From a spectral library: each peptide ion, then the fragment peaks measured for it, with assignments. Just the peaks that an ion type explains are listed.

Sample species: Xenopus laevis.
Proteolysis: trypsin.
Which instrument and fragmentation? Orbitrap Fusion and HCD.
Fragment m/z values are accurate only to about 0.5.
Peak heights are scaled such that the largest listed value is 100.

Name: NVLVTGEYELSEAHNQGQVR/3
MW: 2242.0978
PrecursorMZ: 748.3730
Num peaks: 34
136.03 17 Y immonium
175.12 12 y1
186.07 100 a2
214.01 73 b2
309.16 6 b3-H2O
310.15 7 b3-NH3
327.11 47 b3
426.25 9 b4
455.21 4 y8 2+
459.16 11 y4
563.46 8 y10 2+
587.28 10 y5
620.28 7 y11 2+
675.40 6 y12-H2O 2+
684.29 12 y12 2+ or y6-NH3
701.33 18 y6
702.18 8 y6 isotope
766.04 22 y13 2+
830.54 9 y14 2+
838.26 20 y7
839.22 14 y7 isotope
859.17 28 y15 2+
900.90 16 y16-NH3 2+ or y16-H2O 2+
909.52 90 y16 2+ or y8
959.13 39 y17 2+
1015.73 36 y18 2+
1038.41 13 y9
1125.41 36 y10
1238.53 18 y11
1239.62 11 y11 isotope
1367.59 12 y12
1368.68 9 y12 isotope
1530.61 9 y13
1531.79 7 y13 isotope
Est. probability: 99%

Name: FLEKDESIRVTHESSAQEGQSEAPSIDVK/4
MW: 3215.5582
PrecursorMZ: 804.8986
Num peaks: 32
129.05 35 y1-H2O
147.08 25 y1
233.17 48 a2
246.18 24 y2
261.16 45 b2
329.54 19 y6 2+
361.13 12 y3
543.23 29 y5-H2O
558.16 17 b14 3+
587.20 31 b15 3+
653.45 58 b17 3+
658.27 100 y6
659.30 45 y6 isotope
696.57 82 b18 3+
715.63 53 b19 3+
729.33 72 y7
730.29 30 y7 isotope
758.29 43 b20 3+
793.04 41 b13 2+
836.62 25 b14 2+
858.34 35 y8
906.35 30 b16-H2O 2+
915.61 81 b16 2+
945.36 73 y9
946.34 42 y9 isotope
979.61 92 b17 2+
1044.10 41 b18 2+
1072.68 38 b19 2+
1130.59 16 y11
1136.66 27 b20 2+
1259.62 11 y12
1280.50 10 b23 2+
Est. probability: 99%